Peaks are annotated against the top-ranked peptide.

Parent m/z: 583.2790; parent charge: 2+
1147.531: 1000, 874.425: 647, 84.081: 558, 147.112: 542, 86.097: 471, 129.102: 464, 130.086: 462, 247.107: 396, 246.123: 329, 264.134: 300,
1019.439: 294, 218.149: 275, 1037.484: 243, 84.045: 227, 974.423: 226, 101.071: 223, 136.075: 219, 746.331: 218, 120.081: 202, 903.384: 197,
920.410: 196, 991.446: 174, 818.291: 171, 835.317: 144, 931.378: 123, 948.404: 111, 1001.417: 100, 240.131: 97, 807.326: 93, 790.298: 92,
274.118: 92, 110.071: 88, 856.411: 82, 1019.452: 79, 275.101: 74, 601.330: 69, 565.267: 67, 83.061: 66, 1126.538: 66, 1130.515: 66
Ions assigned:
| m/z | ion |
|---|---|
| 147.112 | y1 |
| 218.149 | y2 |
| 874.425 | y8 |
| 1037.484 | y9 |
| 835.317 | b7 |
| 948.404 | b8 |
| 1019.439 | b9 |
| 129.102 | y1-H2O |
| 130.086 | y1-NH3 |
| 856.411 | y8-H2O |
| 274.118 | b2-H2O |
| 275.101 | b2-NH3 |
| 818.291 | b7-NH3 |
| 931.378 | b8-NH3 |
| 101.071 | a1 |
| 264.134 | a2 |
| 807.326 | a7 |
| 920.410 | a8 |
| 991.446 | a9 |
| 84.045 | Imm-Q-NH3 |
| 84.081 | Imm-K-NH3 |
| 86.097 | Imm-L/I |
| 120.081 | Imm-F |
| 136.075 | Imm-Y |
Call: QYGSETFLAK + a sodium ion in place of a proton (+21.982 Da) (site open) [90%]
Measured neutral mass: 1164.543 Da

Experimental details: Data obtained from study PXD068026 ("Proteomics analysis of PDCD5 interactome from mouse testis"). The sample was taken from Mus musculus. Proteolytic enzyme: trypsin. Analysis was carried out on Q Exactive Plus. Fragment m/z values are singly charged equivalents where a charge could be assigned, and as recorded otherwise.